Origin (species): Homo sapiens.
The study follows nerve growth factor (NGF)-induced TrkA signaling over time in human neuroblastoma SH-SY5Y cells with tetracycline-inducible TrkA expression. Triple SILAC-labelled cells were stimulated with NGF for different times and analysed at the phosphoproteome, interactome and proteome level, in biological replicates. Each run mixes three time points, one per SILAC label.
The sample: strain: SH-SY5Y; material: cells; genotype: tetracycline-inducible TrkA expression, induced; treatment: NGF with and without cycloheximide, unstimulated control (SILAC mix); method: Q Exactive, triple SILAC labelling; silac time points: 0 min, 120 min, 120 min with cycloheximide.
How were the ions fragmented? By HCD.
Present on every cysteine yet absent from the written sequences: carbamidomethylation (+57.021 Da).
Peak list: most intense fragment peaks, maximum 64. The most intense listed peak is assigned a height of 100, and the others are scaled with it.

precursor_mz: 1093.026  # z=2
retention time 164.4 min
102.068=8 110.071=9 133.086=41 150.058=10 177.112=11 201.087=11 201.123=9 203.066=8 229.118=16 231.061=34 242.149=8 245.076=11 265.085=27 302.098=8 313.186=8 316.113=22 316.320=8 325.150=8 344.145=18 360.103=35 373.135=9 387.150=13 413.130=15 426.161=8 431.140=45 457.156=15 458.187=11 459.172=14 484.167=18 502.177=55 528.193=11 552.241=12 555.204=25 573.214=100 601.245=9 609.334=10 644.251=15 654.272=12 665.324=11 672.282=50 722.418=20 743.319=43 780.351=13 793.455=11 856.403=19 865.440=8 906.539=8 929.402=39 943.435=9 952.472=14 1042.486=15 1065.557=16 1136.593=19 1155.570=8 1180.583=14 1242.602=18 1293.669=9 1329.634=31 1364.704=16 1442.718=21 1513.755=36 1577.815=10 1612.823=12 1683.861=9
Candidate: DDEAAAVALSSLIHALDDLDM - 0.99
PTMs: none
Elemental formula: C92H149N23O36S
Matched intensity: 72%
Bonds covered: 15 of 20
Measured neutral mass: 2184.037 Da
Peak assignments: 110.071 -> immonium H; 150.058 -> y1; 201.087 -> internal EA; 201.123 -> internal LS; 203.066 -> a2; 229.118 -> internal LD; 231.061 -> b2; 242.149 -> internal AAV; 245.076 -> internal DE; 265.085 -> y2; 313.186 -> internal AAAV; 316.113 -> internal DEA; 344.145 -> internal LDD; 360.103 -> b3; 387.150 -> internal DEAA; 413.130 -> b4-H2O; 431.140 -> b4; 459.172 -> internal DDLD; 484.167 -> b5-H2O; 502.177 -> b5; 555.204 -> b6-H2O; 573.214 -> b6; 654.272 -> b7-H2O; 665.324 -> y12^2; 672.282 -> b7; 743.319 -> b8; 856.403 -> b9; 929.402 -> y8; 943.435 -> b10; 1042.486 -> y9; 1155.570 -> y10; 1242.602 -> y11; 1329.634 -> y12; 1442.718 -> y13; 1513.755 -> y14; 1577.815 -> b16; 1612.823 -> y15; 1683.861 -> y16